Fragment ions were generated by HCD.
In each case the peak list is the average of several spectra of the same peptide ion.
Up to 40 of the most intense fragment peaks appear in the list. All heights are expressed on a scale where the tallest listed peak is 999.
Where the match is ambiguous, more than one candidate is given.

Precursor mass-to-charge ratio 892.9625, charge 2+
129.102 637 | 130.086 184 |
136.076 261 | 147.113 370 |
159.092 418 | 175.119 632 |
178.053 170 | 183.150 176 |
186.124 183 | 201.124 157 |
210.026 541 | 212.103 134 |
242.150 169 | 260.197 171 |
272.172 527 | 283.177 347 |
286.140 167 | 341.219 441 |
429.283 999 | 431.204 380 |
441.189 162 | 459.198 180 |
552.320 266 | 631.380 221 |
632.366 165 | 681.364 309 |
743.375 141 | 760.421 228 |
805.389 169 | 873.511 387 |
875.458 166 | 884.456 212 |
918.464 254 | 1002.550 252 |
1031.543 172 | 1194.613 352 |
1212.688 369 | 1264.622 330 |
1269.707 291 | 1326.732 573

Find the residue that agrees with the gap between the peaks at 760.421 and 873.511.
Observed difference: 113.090. Matching residue: leucine or isoleucine (L/I). Residue mass: 113.084.

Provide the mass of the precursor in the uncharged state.
1783.910 Da, the result of (m/z minus 1.00728) times 2.

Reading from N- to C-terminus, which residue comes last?
K = lysine.

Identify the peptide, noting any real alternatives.
GTGGWGGPLELETTPGKK (prob. 99%)

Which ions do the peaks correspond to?
y1-18 129.10
y1-17 130.09
y1 147.11
W immonium 159.09
int. GK 186.12
int. GGP 212.10
int. PGK 283.18
y4 429.28
a5 431.20
b5-18 441.19
b5 459.20
y6 631.38
y7 760.42
y8 873.51
p-17^2 884.46
y9 1002.55
y11 1212.69
y12 1269.71
y13 1326.73